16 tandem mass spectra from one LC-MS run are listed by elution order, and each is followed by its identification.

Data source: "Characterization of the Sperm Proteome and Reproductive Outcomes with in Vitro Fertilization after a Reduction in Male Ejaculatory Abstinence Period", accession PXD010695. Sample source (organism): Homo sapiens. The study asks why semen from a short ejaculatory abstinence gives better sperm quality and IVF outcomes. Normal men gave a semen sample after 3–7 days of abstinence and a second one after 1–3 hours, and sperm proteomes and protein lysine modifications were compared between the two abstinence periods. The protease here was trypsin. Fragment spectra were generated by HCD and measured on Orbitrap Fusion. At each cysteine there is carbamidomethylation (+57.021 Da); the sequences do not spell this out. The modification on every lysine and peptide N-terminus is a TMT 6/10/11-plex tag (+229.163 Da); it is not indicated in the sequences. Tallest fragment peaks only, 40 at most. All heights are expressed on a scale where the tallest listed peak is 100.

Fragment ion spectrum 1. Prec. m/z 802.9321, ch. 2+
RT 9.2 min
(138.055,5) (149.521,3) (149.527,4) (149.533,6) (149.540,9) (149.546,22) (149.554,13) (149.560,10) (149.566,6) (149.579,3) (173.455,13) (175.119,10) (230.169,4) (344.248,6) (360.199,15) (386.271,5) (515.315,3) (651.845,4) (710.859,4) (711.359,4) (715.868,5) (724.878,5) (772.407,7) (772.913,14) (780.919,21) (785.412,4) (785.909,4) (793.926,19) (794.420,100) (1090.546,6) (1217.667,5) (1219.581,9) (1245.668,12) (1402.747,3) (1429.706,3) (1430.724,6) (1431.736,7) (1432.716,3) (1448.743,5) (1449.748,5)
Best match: RETVTTQAEGQR (high, 90%)
Error: +1.0 ppm
Order not fixed by the main ion series: T3-E9
Annotation:
(138.055,5) [?] (149.521,3) [?] (149.527,4) [?] (149.533,6) [?] (149.540,9) [?] (149.546,22) [?] (149.554,13) [?] (149.560,10) [?] (149.566,6) [?] (149.579,3) [?] (173.455,13) [?] (175.119,10) [y1] (230.169,4) [cleaved tag] (344.248,6) [?] (360.199,15) [y3] (386.271,5) [b1] (515.315,3) [b2] (651.845,4) [b10^2+] (710.859,4) [?] (711.359,4) [?] (715.868,5) [b11^2+] (724.878,5) [?] (772.407,7) [?] (772.913,14) [?] (780.919,21) [?] (785.412,4) [?] (785.909,4) [?] (793.926,19) [p-H2O^2+] (794.420,100) [p-NH3^2+] (1090.546,6) [y10] (1217.667,5) [a9] (1219.581,9) [y11] (1245.668,12) [b9] (1402.747,3) [?] (1429.706,3) [?] (1430.724,6) [?] (1431.736,7) [?] (1432.716,3) [?] (1448.743,5) [?] (1449.748,5) [?]

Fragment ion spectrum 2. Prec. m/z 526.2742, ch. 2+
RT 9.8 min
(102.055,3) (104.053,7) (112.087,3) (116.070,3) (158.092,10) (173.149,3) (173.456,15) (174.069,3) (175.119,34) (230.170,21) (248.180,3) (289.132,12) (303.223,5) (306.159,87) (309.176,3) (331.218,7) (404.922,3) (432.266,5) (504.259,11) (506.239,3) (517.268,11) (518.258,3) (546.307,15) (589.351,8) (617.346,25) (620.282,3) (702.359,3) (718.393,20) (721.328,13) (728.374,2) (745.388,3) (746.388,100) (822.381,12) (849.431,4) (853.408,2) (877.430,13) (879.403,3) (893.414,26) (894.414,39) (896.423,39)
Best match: TTNAEMR (very high, 99%)
Error: +0.7 ppm
Order not fixed by the main ion series: none
Annotation:
(102.055,3) [E immonium] (104.053,7) [M immonium] (112.087,3) [R-NH3 immonium] (116.070,3) [?] (158.092,10) [y1-NH3] (173.149,3) [?] (173.456,15) [?] (174.069,3) [?] (175.119,34) [y1] (230.170,21) [cleaved tag] (248.180,3) [?] (289.132,12) [y2-NH3] (303.223,5) [a1] (306.159,87) [y2] (309.176,3) [?] (331.218,7) [b1] (404.922,3) [?] (432.266,5) [b2] (504.259,11) [?] (506.239,3) [y4] (517.268,11) [p-H2O^2+] (518.258,3) [?] (546.307,15) [b3] (589.351,8) [a4] (617.346,25) [b4] (620.282,3) [y5] (702.359,3) [?] (718.393,20) [a5] (721.328,13) [y6] (728.374,2) [b5-H2O] (745.388,3) [?] (746.388,100) [b5] (822.381,12) [?] (849.431,4) [a6] (853.408,2) [?] (877.430,13) [b6] (879.403,3) [?] (893.414,26) [?] (894.414,39) [?] (896.423,39) [?]

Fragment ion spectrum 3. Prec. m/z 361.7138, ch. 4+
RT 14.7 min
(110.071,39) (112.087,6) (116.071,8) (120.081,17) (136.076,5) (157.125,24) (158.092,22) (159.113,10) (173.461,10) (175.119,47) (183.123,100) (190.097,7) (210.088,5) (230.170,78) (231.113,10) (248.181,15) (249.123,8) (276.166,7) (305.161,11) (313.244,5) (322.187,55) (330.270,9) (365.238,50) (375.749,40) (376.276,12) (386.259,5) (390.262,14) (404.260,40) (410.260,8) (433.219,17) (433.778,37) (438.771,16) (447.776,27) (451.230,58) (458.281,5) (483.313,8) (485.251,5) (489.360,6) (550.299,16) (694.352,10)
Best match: YKGSVEFR (very high, 99%)
Error: -1.8 ppm
Order not fixed by the main ion series: Y1-K2
Annotation:
(110.071,39) [?] (112.087,6) [R-NH3 immonium] (116.071,8) [?] (120.081,17) [F immonium] (136.076,5) [Y immonium] (157.125,24) [?] (158.092,22) [y1-NH3] (159.113,10) [?] (173.461,10) [?] (175.119,47) [y1] (183.123,100) [?] (190.097,7) [?] (210.088,5) [?] (230.170,78) [cleaved tag] (231.113,10) [?] (248.181,15) [?] (249.123,8) [?] (276.166,7) [?] (305.161,11) [y2-NH3] (313.244,5) [?] (322.187,55) [y2] (330.270,9) [?] (365.238,50) [a1] (375.749,40) [b2^2+] (376.276,12) [?] (386.259,5) [?] (390.262,14) [?] (404.260,40) [b3^2+] (410.260,8) [?] (433.219,17) [y3-H2O] (433.778,37) [?] (438.771,16) [b4-H2O^2+] (447.776,27) [b4^2+] (451.230,58) [y3] (458.281,5) [?] (483.313,8) [?] (485.251,5) [?] (489.360,6) [?] (550.299,16) [y4] (694.352,10) [y6]

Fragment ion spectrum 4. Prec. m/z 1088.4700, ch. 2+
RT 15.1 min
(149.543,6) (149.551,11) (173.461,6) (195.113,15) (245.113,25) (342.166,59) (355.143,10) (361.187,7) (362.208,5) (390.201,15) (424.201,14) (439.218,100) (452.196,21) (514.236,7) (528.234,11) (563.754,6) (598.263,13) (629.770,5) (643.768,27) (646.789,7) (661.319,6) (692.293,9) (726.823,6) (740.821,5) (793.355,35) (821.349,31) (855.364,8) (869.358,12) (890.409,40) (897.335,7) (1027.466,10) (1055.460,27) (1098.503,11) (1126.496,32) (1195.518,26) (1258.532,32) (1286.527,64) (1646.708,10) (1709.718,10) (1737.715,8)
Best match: CPSSCPHACPPPCPPPE (very high, 99%)
Error: +2.1 ppm
Order not fixed by the main ion series: P2-S4, P12-C13, P16-E17
Annotation:
(149.543,6) [?] (149.551,11) [?] (173.461,6) [?] (195.113,15) [internal-PP] (245.113,25) [y2] (342.166,59) [y3] (355.143,10) [internal-CPP] (361.187,7) [?] (362.208,5) [a1] (390.201,15) [b1] (424.201,14) [?] (439.218,100) [y4] (452.196,21) [internal-CPPP] (514.236,7) [?] (528.234,11) [?] (563.754,6) [b8^2+] (598.263,13) [?] (629.770,5) [y11^2+] (643.768,27) [b9^2+] (646.789,7) [?] (661.319,6) [b4] (692.293,9) [b10^2+] (726.823,6) [?] (740.821,5) [b11^2+] (793.355,35) [y7] (821.349,31) [b5] (855.364,8) [?] (869.358,12) [b13^2+] (890.409,40) [y8] (897.335,7) [?] (1027.466,10) [a7] (1055.460,27) [b7] (1098.503,11) [a8] (1126.496,32) [b8] (1195.518,26) [?] (1258.532,32) [y11] (1286.527,64) [b9] (1646.708,10) [?] (1709.718,10) [a13] (1737.715,8) [b13]

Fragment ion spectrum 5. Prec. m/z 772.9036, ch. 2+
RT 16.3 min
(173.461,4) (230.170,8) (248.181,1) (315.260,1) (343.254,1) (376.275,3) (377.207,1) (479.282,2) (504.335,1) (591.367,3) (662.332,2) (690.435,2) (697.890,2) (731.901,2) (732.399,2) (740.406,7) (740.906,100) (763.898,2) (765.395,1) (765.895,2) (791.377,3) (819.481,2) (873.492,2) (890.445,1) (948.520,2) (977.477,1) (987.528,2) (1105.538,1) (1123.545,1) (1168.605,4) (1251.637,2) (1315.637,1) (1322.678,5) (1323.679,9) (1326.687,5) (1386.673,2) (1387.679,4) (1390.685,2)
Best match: M(ox)GYEEVSQK (high, 90%)
Error: -2.0 ppm
Order not fixed by the main ion series: G2-Y3
Annotation:
(173.461,4) [?] (230.170,8) [cleaved tag] (248.181,1) [?] (315.260,1) [?] (343.254,1) [?] (376.275,3) [y1] (377.207,1) [b1] (479.282,2) [?] (504.335,1) [y2] (591.367,3) [y3] (662.332,2) [b4-CH4SO] (690.435,2) [y4] (697.890,2) [?] (731.901,2) [?] (732.399,2) [?] (740.406,7) [?] (740.906,100) [p-CH4SO^2+] (763.898,2) [p-H2O^2+] (765.395,1) [?] (765.895,2) [?] (791.377,3) [b5-CH4SO] (819.481,2) [y5] (873.492,2) [?] (890.445,1) [b6-CH4SO] (948.520,2) [y6] (977.477,1) [b7-CH4SO] (987.528,2) [?] (1105.538,1) [b8-CH4SO] (1123.545,1) [?] (1168.605,4) [y8] (1251.637,2) [?] (1315.637,1) [?] (1322.678,5) [?] (1323.679,9) [?] (1326.687,5) [?] (1386.673,2) [?] (1387.679,4) [?] (1390.685,2) [?]

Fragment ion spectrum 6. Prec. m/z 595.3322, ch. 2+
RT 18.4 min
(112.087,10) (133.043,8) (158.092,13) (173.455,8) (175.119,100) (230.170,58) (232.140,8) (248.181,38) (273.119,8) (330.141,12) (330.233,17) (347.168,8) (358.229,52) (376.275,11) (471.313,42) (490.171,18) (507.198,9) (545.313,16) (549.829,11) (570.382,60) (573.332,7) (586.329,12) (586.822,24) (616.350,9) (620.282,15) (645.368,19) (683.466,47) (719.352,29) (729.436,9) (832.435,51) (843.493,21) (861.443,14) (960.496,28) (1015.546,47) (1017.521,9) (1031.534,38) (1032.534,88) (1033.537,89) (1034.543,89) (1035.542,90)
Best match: QIVICGDR (very high, 99%)
Error: +0.9 ppm
Order not fixed by the main ion series: G6-D7
Annotation:
(112.087,10) [R-NH3 immonium] (133.043,8) [C(cam) immonium] (158.092,13) [y1-NH3] (173.455,8) [?] (175.119,100) [y1] (230.170,58) [cleaved tag] (232.140,8) [?] (248.181,38) [?] (273.119,8) [y2-NH3] (330.141,12) [y3-NH3] (330.233,17) [a1] (347.168,8) [y3] (358.229,52) [b1] (376.275,11) [?] (471.313,42) [b2] (490.171,18) [y4-NH3] (507.198,9) [y4] (545.313,16) [?] (549.829,11) [?] (570.382,60) [b3] (573.332,7) [?] (586.329,12) [p-H2O^2+] (586.822,24) [p-NH3^2+] (616.350,9) [?] (620.282,15) [y5] (645.368,19) [?] (683.466,47) [b4] (719.352,29) [y6] (729.436,9) [?] (832.435,51) [y7] (843.493,21) [b5] (861.443,14) [?] (960.496,28) [?] (1015.546,47) [b7] (1017.521,9) [?] (1031.534,38) [?] (1032.534,88) [?] (1033.537,89) [?] (1034.543,89) [?] (1035.542,90) [?]
Another precursor seems to contribute: VTDALNATR, charge 2, m/z 595.34; its peaks: b3 545.313, b4 616.350, y6 645.368, b5 729.436, y8 861.443

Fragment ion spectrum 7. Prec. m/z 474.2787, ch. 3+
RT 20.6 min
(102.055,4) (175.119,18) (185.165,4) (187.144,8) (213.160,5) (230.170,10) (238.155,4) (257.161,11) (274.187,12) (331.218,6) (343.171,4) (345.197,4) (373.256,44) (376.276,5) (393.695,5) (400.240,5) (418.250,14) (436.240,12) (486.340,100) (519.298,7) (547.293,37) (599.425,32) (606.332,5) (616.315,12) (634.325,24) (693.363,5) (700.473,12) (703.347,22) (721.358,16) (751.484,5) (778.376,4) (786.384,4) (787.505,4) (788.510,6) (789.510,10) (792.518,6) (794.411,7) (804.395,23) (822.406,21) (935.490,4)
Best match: TSESSTILVVR (very high, 99%)
Error: +0.5 ppm
Order not fixed by the main ion series: none
Annotation:
(102.055,4) [E immonium] (175.119,18) [y1] (185.165,4) [internal-LV-CO] (187.144,8) [?] (213.160,5) [internal-LV] (230.170,10) [cleaved tag] (238.155,4) [?] (257.161,11) [y2-NH3] (274.187,12) [y2] (331.218,6) [b1] (343.171,4) [?] (345.197,4) [?] (373.256,44) [y3] (376.276,5) [?] (393.695,5) [?] (400.240,5) [b2-H2O] (418.250,14) [b2] (436.240,12) [?] (486.340,100) [y4] (519.298,7) [a3] (547.293,37) [b3] (599.425,32) [y5] (606.332,5) [a4] (616.315,12) [b4-H2O] (634.325,24) [b4] (693.363,5) [a5] (700.473,12) [y6] (703.347,22) [b5-H2O] (721.358,16) [b5] (751.484,5) [?] (778.376,4) [?] (786.384,4) [?] (787.505,4) [y7] (788.510,6) [?] (789.510,10) [?] (792.518,6) [?] (794.411,7) [a6] (804.395,23) [b6-H2O] (822.406,21) [b6] (935.490,4) [b7]

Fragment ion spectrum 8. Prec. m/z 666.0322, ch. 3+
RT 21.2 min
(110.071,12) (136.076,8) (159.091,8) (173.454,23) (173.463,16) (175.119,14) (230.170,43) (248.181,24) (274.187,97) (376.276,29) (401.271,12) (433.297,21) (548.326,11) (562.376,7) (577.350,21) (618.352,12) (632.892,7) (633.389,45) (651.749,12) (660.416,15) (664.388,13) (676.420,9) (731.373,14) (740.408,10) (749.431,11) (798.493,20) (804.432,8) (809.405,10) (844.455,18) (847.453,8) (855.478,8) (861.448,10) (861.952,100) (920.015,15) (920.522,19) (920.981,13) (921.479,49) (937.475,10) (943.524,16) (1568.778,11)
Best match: DLEKSTAEFQDVR (high, 90%)
Error: +3.5 ppm
Order not fixed by the main ion series: D1-F9
Annotation:
(110.071,12) [?] (136.076,8) [?] (159.091,8) [?] (173.454,23) [?] (173.463,16) [?] (175.119,14) [y1] (230.170,43) [cleaved tag] (248.181,24) [?] (274.187,97) [y2] (376.276,29) [?] (401.271,12) [?] (433.297,21) [?] (548.326,11) [?] (562.376,7) [?] (577.350,21) [?] (618.352,12) [?] (632.892,7) [?] (633.389,45) [?] (651.749,12) [?] (660.416,15) [?] (664.388,13) [?] (676.420,9) [?] (731.373,14) [?] (740.408,10) [b9^2+] (749.431,11) [?] (798.493,20) [?] (804.432,8) [b10^2+] (809.405,10) [?] (844.455,18) [?] (847.453,8) [?] (855.478,8) [?] (861.448,10) [?] (861.952,100) [b11^2+] (920.015,15) [?] (920.522,19) [?] (920.981,13) [?] (921.479,49) [?] (937.475,10) [?] (943.524,16) [?] (1568.778,11) [?]

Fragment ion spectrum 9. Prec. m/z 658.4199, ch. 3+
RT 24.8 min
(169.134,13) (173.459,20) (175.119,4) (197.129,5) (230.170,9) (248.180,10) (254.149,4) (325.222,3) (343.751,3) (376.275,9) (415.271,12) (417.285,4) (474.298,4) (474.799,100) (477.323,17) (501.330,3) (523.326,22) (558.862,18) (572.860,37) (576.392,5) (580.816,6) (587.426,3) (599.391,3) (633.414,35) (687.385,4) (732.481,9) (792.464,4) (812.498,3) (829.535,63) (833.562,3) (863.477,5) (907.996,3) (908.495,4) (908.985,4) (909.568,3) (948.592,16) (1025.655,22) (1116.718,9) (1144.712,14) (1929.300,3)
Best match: KVFDPVPVGVTK (very high, 99%)
Error: +2.5 ppm
Order not fixed by the main ion series: none
Annotation:
(169.134,13) [internal-PV-CO] (173.459,20) [?] (175.119,4) [?] (197.129,5) [internal-PV] (230.170,9) [cleaved tag] (248.180,10) [?] (254.149,4) [internal-PVG] (325.222,3) [?] (343.751,3) [b2^2+] (376.275,9) [y1] (415.271,12) [y6^2+] (417.285,4) [b3^2+] (474.298,4) [?] (474.799,100) [b4^2+] (477.323,17) [y2] (501.330,3) [?] (523.326,22) [b5^2+] (558.862,18) [?] (572.860,37) [b6^2+] (576.392,5) [y3] (580.816,6) [?] (587.426,3) [b1] (599.391,3) [?] (633.414,35) [y4] (687.385,4) [?] (732.481,9) [y5] (792.464,4) [?] (812.498,3) [?] (829.535,63) [y6] (833.562,3) [b3] (863.477,5) [?] (907.996,3) [?] (908.495,4) [?] (908.985,4) [?] (909.568,3) [?] (948.592,16) [b4] (1025.655,22) [y8] (1116.718,9) [a6] (1144.712,14) [b6] (1929.300,3) [?]

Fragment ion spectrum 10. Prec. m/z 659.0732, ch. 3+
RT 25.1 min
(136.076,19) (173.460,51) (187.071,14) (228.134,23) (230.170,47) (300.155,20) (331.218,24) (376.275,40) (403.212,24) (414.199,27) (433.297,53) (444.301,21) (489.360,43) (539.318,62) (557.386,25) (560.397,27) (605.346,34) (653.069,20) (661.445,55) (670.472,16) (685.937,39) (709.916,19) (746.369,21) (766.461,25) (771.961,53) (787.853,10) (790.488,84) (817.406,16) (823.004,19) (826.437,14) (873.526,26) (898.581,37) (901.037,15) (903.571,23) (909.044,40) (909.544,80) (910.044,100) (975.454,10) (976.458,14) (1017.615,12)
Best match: TIIILDKDGDGK (very high, 99%)
Error: +0.4 ppm
Order not fixed by the main ion series: L5-D6, K7-D8, G9-D10
Annotation:
(136.076,19) [?] (173.460,51) [?] (187.071,14) [?] (228.134,23) [?] (230.170,47) [cleaved tag] (300.155,20) [?] (331.218,24) [b1] (376.275,40) [y1] (403.212,24) [?] (414.199,27) [?] (433.297,53) [y2] (444.301,21) [b2] (489.360,43) [?] (539.318,62) [y6^2+] (557.386,25) [b3] (560.397,27) [?] (605.346,34) [y4] (653.069,20) [p-H2O^3+] (661.445,55) [?] (670.472,16) [b4] (685.937,39) [b8^2+] (709.916,19) [y9^2+] (746.369,21) [?] (766.461,25) [y10^2+] (771.961,53) [b10^2+] (787.853,10) [?] (790.488,84) [?] (817.406,16) [?] (823.004,19) [y11^2+] (826.437,14) [?] (873.526,26) [?] (898.581,37) [b6] (901.037,15) [?] (903.571,23) [?] (909.044,40) [?] (909.544,80) [?] (910.044,100) [?] (975.454,10) [?] (976.458,14) [?] (1017.615,12) [?]

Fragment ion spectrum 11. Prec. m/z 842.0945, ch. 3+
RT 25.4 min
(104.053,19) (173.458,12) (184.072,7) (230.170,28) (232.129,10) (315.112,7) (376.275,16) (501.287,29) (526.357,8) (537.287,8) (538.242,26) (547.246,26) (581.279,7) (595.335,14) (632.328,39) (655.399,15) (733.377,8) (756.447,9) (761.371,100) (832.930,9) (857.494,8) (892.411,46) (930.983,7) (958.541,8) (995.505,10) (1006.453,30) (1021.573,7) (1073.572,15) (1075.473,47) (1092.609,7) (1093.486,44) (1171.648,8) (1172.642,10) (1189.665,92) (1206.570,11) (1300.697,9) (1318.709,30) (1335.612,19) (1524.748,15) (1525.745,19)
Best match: DGVMEMNSIEPAKETTTNV (very high, 99%)
Error: +0.6 ppm
Order not fixed by the main ion series: D1-V3, N18-V19
Annotation:
(104.053,19) [M immonium] (173.458,12) [?] (184.072,7) [?] (230.170,28) [cleaved tag] (232.129,10) [y2] (315.112,7) [?] (376.275,16) [?] (501.287,29) [b3] (526.357,8) [internal-PAK] (537.287,8) [?] (538.242,26) [?] (547.246,26) [?] (581.279,7) [?] (595.335,14) [y9^2+] (632.328,39) [b4] (655.399,15) [internal-EPAK] (733.377,8) [a5] (756.447,9) [internal-PAKET] (761.371,100) [b5] (832.930,9) [?] (857.494,8) [internal-PAKETT] (892.411,46) [b6] (930.983,7) [b13^2+] (958.541,8) [?] (995.505,10) [b14^2+] (1006.453,30) [b7] (1021.573,7) [y7] (1073.572,15) [?] (1075.473,47) [b8-H2O] (1092.609,7) [y8] (1093.486,44) [b8] (1171.648,8) [y9-H2O] (1172.642,10) [y9-NH3] (1189.665,92) [y9] (1206.570,11) [b9] (1300.697,9) [y10-H2O] (1318.709,30) [y10] (1335.612,19) [b10] (1524.748,15) [?] (1525.745,19) [?]

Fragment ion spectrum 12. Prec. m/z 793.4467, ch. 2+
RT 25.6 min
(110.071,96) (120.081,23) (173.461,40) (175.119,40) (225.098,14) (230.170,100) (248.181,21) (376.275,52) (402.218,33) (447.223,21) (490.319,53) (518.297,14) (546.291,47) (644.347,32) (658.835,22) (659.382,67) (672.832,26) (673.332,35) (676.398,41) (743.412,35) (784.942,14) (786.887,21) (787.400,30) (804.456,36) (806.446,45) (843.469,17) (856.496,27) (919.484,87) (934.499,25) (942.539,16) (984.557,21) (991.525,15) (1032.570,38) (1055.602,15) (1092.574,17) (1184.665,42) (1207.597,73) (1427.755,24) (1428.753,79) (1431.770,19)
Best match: GDLEVLQAQVER (high, 90%)
Error: +7.2 ppm
Order not fixed by the main ion series: G1-D2, L3-E4, Q9-E11
Annotation:
(110.071,96) [?] (120.081,23) [?] (173.461,40) [?] (175.119,40) [y1] (225.098,14) [?] (230.170,100) [cleaved tag] (248.181,21) [?] (376.275,52) [?] (402.218,33) [b2] (447.223,21) [?] (490.319,53) [?] (518.297,14) [?] (546.291,47) [?] (644.347,32) [b4] (658.835,22) [?] (659.382,67) [?] (672.832,26) [?] (673.332,35) [?] (676.398,41) [?] (743.412,35) [b5] (784.942,14) [?] (786.887,21) [?] (787.400,30) [?] (804.456,36) [?] (806.446,45) [?] (843.469,17) [y7] (856.496,27) [b6] (919.484,87) [?] (934.499,25) [?] (942.539,16) [y8] (984.557,21) [b7] (991.525,15) [?] (1032.570,38) [?] (1055.602,15) [b8] (1092.574,17) [?] (1184.665,42) [y10] (1207.597,73) [?] (1427.755,24) [?] (1428.753,79) [?] (1431.770,19) [?]
Another precursor seems to contribute: GCVIFQGTDHIDQWNK, charge 3, m/z 792.74; its peaks: y1 376.275, b2 447.223, y2 490.319, b3 546.291, y3 676.398, y4 804.456, b5 806.446, y5 919.484, b6 934.499, b7 991.525, y6 1032.570, b8 1092.574, b9 1207.597

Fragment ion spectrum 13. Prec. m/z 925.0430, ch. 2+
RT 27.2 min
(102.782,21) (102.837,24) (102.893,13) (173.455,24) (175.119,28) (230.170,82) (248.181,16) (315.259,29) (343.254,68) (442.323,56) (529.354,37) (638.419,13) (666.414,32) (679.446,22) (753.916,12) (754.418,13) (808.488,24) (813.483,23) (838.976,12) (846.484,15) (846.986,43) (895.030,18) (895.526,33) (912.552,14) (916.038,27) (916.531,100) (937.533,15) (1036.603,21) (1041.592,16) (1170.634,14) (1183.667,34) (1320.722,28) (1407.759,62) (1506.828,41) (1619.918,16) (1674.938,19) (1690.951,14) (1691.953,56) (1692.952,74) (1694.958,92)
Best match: LVSHFVEEFKR (very high, 99%)
Error: +2.8 ppm
Order not fixed by the main ion series: F9-K10
Annotation:
(102.782,21) [?] (102.837,24) [?] (102.893,13) [?] (173.455,24) [?] (175.119,28) [y1] (230.170,82) [cleaved tag] (248.181,16) [?] (315.259,29) [a1] (343.254,68) [b1] (442.323,56) [b2] (529.354,37) [b3] (638.419,13) [a4] (666.414,32) [b4] (679.446,22) [y3] (753.916,12) [y10^2+] (754.418,13) [y10^2+ isotope] (808.488,24) [y4] (813.483,23) [b5] (838.976,12) [?] (846.484,15) [?] (846.986,43) [?] (895.030,18) [?] (895.526,33) [?] (912.552,14) [b6] (916.038,27) [p-H2O^2+] (916.531,100) [p-NH3^2+] (937.533,15) [y5] (1036.603,21) [y6] (1041.592,16) [b7] (1170.634,14) [b8] (1183.667,34) [y7] (1320.722,28) [y8] (1407.759,62) [y9] (1506.828,41) [y10] (1619.918,16) [?] (1674.938,19) [?] (1690.951,14) [?] (1691.953,56) [?] (1692.952,74) [?] (1694.958,92) [?]

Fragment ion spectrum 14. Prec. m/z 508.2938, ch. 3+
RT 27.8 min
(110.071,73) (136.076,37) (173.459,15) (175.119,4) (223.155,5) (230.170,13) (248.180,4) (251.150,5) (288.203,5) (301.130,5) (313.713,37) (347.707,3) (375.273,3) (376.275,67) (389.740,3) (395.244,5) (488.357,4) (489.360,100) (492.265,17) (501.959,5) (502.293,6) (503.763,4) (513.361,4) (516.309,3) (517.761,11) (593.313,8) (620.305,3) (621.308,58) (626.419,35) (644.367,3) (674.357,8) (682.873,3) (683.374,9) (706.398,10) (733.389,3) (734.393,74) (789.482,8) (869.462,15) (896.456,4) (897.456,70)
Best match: FDELYHLK (very high, 99%)
Error: -0.1 ppm
Order not fixed by the main ion series: F1-D2
Annotation:
(110.071,73) [H immonium] (136.076,37) [Y immonium] (173.459,15) [?] (175.119,4) [?] (223.155,5) [internal-HL-CO] (230.170,13) [cleaved tag] (248.180,4) [?] (251.150,5) [internal-HL] (288.203,5) [?] (301.130,5) [internal-YH] (313.713,37) [y3^2+] (347.707,3) [?] (375.273,3) [?] (376.275,67) [y1] (389.740,3) [?] (395.244,5) [y4^2+] (488.357,4) [?] (489.360,100) [y2] (492.265,17) [b2] (501.959,5) [?] (502.293,6) [p-H2O^3+] (503.763,4) [?] (513.361,4) [?] (516.309,3) [y6^2+] (517.761,11) [b6^2+] (593.313,8) [a3] (620.305,3) [?] (621.308,58) [b3] (626.419,35) [y3] (644.367,3) [?] (674.357,8) [?] (682.873,3) [?] (683.374,9) [?] (706.398,10) [a4] (733.389,3) [?] (734.393,74) [b4] (789.482,8) [y4] (869.462,15) [a5] (896.456,4) [?] (897.456,70) [b5]

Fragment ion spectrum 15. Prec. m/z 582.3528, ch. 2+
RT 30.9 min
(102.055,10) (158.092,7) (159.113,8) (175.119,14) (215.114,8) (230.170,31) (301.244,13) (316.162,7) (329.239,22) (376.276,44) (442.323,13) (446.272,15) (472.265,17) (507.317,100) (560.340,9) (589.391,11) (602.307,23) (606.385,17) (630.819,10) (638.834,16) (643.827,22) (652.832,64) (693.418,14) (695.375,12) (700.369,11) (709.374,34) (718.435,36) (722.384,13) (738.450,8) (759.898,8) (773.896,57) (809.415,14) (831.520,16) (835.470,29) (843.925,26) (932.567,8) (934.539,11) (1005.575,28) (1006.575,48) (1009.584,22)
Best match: VLFELTGR (very high, 99%)
Error: -0.2 ppm
Order not fixed by the main ion series: none
Annotation:
(102.055,10) [E immonium] (158.092,7) [y1-NH3] (159.113,8) [?] (175.119,14) [y1] (215.114,8) [y2-NH3] (230.170,31) [cleaved tag] (301.244,13) [a1] (316.162,7) [y3-NH3] (329.239,22) [b1] (376.276,44) [?] (442.323,13) [b2] (446.272,15) [y4] (472.265,17) [?] (507.317,100) [?] (560.340,9) [?] (589.391,11) [b3] (602.307,23) [?] (606.385,17) [?] (630.819,10) [?] (638.834,16) [?] (643.827,22) [?] (652.832,64) [?] (693.418,14) [?] (695.375,12) [?] (700.369,11) [?] (709.374,34) [?] (718.435,36) [b4] (722.384,13) [y6] (738.450,8) [?] (759.898,8) [?] (773.896,57) [?] (809.415,14) [?] (831.520,16) [b5] (835.470,29) [y7] (843.925,26) [?] (932.567,8) [b6] (934.539,11) [?] (1005.575,28) [?] (1006.575,48) [?] (1009.584,22) [?]

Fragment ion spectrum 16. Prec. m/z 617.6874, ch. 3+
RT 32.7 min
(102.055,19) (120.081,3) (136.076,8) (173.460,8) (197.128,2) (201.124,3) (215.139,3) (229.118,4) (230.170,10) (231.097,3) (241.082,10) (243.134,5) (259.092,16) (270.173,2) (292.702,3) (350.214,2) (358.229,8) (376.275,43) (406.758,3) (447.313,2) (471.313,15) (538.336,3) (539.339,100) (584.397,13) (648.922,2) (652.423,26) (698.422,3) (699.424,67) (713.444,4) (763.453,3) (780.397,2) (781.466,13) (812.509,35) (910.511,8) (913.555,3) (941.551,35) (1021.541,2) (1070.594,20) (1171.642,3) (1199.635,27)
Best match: QILDLEEEIYK (very high, 99%)
Error: -2.1 ppm
Order not fixed by the main ion series: none
Annotation:
(102.055,19) [E immonium] (120.081,3) [?] (136.076,8) [Y immonium] (173.460,8) [?] (197.128,2) [?] (201.124,3) [internal-LD-CO] (215.139,3) [internal-LE-CO] (229.118,4) [internal-LD] (230.170,10) [cleaved tag] (231.097,3) [internal-EE-CO] (241.082,10) [internal-EE-H2O] (243.134,5) [internal-LE] (259.092,16) [internal-EE] (270.173,2) [y2^2+] (292.702,3) [?] (350.214,2) [?] (358.229,8) [b1] (376.275,43) [y1] (406.758,3) [?] (447.313,2) [?] (471.313,15) [b2] (538.336,3) [?] (539.339,100) [y2] (584.397,13) [b3] (648.922,2) [?] (652.423,26) [y3] (698.422,3) [?] (699.424,67) [b4] (713.444,4) [?] (763.453,3) [y4-H2O] (780.397,2) [?] (781.466,13) [y4] (812.509,35) [b5] (910.511,8) [y5] (913.555,3) [a6] (941.551,35) [b6] (1021.541,2) [y6-H2O] (1070.594,20) [b7] (1171.642,3) [a8] (1199.635,27) [b8]